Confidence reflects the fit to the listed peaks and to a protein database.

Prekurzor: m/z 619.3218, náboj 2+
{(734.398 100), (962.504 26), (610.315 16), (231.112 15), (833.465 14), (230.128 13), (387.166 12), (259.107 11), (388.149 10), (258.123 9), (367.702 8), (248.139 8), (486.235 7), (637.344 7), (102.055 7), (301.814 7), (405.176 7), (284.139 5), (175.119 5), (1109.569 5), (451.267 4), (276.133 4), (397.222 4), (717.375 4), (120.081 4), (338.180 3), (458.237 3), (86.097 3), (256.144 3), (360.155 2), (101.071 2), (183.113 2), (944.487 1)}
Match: QFEVPWLYR [near certain]
Mods: none
Theoretical neutral mass: 1236.6291 Da
Error: -0.1 ppm
Explained intensity: 87%
Bond coverage: 8 of 8
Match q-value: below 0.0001
Organism: Sordaria macrospora
Observed mass: 1236.629 Da
Order not shown by the fragments: none
Identified fragments: 175.119 y1+ | 338.180 y2+ | 451.267 y3+ | 637.344 y4+ | 734.398 y5+ | 367.702 y5++ | 833.465 y6+ | 962.504 y7+ | 1109.569 y8+ | 276.133 b2+ | 405.176 b3+ | 717.375 y5-NH3+ | 944.487 y7-H2O+ | 258.123 b2-H2O+ | 259.107 b2-NH3+ | 387.166 b3-H2O+ | 388.149 b3-NH3+ | 486.235 b4-H2O+ | 101.071 a1+ | 248.139 a2+ | 610.315 precursor-H2O++ | 256.144 int PW-CO | 284.139 int PW | 397.222 int PWL | 86.097 immonium L/I | 102.055 immonium E | 120.081 immonium F

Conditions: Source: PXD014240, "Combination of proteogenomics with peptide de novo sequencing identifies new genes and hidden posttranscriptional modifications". The specimen is from Sordaria macrospora. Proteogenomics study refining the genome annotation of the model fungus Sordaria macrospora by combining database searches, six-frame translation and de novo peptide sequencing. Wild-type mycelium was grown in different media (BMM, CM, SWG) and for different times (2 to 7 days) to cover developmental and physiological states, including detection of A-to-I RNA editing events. Experimental condition: strain: R19027 (wild type); genotype: wild type; genome: PRJNA391581; material: mycelium; time: 7 days; medium: BMM liquid medium; method: trypsin digestion, pH 8. Protease used: trypsin.